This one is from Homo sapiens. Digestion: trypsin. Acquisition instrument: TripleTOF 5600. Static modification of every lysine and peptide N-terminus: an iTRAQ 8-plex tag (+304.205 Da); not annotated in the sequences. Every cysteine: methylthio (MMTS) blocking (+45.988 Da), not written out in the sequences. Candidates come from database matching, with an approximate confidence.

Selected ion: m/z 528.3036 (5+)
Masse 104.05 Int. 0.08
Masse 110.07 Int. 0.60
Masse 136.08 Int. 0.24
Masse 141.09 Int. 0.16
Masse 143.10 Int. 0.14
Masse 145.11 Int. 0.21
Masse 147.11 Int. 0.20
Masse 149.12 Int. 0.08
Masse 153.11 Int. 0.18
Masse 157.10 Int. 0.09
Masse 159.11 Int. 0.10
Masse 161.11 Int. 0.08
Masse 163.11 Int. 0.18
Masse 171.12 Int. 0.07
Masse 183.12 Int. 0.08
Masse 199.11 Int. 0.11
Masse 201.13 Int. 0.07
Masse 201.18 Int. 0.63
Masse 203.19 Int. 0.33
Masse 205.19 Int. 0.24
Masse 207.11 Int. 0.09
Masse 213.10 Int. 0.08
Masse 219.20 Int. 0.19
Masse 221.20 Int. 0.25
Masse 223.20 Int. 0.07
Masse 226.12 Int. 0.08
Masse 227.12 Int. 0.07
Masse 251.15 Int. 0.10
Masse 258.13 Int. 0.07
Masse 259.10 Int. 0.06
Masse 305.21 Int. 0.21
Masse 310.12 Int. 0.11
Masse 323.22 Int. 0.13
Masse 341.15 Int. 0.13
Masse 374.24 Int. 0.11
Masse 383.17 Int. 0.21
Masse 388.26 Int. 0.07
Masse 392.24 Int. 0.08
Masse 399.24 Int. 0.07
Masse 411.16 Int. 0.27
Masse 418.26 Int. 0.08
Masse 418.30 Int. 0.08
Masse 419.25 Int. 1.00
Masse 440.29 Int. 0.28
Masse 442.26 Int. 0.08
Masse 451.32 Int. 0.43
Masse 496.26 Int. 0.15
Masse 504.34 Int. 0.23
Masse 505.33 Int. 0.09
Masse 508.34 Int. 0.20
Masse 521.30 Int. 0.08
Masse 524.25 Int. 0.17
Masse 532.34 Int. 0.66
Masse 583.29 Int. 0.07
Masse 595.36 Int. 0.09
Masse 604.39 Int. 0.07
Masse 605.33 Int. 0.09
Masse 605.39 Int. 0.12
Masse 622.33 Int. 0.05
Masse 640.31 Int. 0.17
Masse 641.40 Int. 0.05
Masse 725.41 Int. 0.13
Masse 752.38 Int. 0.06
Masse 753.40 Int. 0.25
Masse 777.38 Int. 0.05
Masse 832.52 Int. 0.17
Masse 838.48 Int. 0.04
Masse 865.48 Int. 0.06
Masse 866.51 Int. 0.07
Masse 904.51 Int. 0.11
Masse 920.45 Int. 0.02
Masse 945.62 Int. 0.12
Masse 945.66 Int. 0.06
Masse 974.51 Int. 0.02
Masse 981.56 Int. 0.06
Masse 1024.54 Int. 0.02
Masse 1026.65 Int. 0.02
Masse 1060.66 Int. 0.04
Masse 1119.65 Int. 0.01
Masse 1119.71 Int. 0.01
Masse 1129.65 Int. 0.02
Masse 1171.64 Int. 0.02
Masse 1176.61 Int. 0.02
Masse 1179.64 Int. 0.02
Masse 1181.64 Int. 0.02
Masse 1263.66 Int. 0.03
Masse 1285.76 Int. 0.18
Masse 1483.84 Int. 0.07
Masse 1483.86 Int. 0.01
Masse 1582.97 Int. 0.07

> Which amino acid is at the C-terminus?
It is lysine (K).

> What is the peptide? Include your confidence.
NLVTGDHIPTPQDLPQRK
Match confidence: very high, 99%
Close rivals: none

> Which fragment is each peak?
110.07 Imm-H, 341.15 internal PQD, 411.16 internal TGDH, 419.25 b1, 451.32 y1, 504.34 a2, 532.34 b2, 725.41 b11++, 832.52 y4, 904.51 b6, 945.62 y5, 1024.54 b7-NH3, 1060.66 y6, 1285.76 y8, 1483.86 y10